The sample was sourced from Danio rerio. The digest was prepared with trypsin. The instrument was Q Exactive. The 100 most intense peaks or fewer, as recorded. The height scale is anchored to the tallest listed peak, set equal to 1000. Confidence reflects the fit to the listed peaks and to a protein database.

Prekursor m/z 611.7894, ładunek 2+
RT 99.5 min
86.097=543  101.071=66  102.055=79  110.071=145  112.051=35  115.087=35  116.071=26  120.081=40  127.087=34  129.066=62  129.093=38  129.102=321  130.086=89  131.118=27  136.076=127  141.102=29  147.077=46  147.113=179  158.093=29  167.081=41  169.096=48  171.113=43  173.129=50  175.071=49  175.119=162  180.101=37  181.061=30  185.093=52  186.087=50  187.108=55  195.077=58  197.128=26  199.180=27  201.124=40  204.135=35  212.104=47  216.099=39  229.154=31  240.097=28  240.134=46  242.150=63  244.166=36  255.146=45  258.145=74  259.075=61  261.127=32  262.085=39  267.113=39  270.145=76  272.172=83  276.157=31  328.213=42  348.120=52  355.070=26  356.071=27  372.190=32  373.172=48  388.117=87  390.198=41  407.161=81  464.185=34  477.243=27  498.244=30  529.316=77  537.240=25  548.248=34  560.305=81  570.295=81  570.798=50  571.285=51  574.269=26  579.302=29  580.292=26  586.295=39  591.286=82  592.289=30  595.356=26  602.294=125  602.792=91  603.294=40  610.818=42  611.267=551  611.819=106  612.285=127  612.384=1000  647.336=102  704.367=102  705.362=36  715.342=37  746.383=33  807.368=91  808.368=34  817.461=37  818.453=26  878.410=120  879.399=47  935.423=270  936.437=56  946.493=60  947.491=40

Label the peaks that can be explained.
- y1 +K, 147.113
- y3 +QD, 390.198
- y5 +GL, 560.305
- y6 +S, 647.336
- y7 +C(cam), 807.368
- y8 +A, 878.410
- y9 +G, 935.423
- b2 +SS, 175.071
- y1-H2O, 129.102
- y1-NH3, 130.086
- y3-H2O, 372.190
- y3-NH3, 373.172
- b3-H2O, 270.145
- a2, 147.077
- internal SLG-H2O, 240.134
- internal LGA, 242.150
- internal SLG, 258.145
- immonium L/I, 86.097
- immonium Q, 101.071
- y7 isotope, 808.368

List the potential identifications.
SSLGAC(cam)SGLQDK
Confidence in the match: secure
Probable second peptide in the scan: QM(ox)ELLNTNSR (2+, m/z 611.30): y1 175.119, y4 477.243, y5 591.286, y6 704.367, y8 946.493